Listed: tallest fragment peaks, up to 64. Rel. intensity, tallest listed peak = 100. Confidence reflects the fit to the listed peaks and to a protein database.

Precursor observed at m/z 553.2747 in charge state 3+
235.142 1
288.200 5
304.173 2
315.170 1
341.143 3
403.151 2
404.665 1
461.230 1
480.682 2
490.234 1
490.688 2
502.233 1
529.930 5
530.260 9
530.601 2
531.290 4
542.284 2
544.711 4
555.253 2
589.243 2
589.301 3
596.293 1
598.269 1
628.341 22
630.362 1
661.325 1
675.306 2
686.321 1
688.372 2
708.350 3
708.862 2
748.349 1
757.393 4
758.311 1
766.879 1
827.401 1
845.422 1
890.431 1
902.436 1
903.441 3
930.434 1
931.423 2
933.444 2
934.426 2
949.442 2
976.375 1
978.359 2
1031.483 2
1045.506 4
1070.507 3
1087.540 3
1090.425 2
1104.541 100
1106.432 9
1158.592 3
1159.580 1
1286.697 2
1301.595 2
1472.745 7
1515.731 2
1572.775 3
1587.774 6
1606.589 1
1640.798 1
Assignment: ANGEKIC[+57.0215]EKPQDIR
ID confidence: 90%
Modified residues: carbamidomethylation on C7
Formula: C68H116N22O24S
Share of listed intensity explained: 18%
From protein: Mucin-2 (Muc5b, E9Q5I3)
Organism: Mus musculus
Identified fragments: 288.200 (y2) | 531.290 (y4) | 628.341 (y5) | 1045.506 (y8) | 1158.592 (y9) | 1286.697 (y10) | 1472.745 (y12) | 596.293 (b6-NH3)

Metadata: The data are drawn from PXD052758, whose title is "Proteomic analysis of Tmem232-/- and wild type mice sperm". Sample source (organism): Mus musculus. Conditions of this sample: material: sperm from caudal epididymis; time: 8 weeks old; multiplexed genotypes: Tmem232 knockout and wild type. The peptides come from proteins digested with trypsin. Note that the instrument was timsTOF Pro. Charge deconvolution was applied to those fragments whose charge was readable.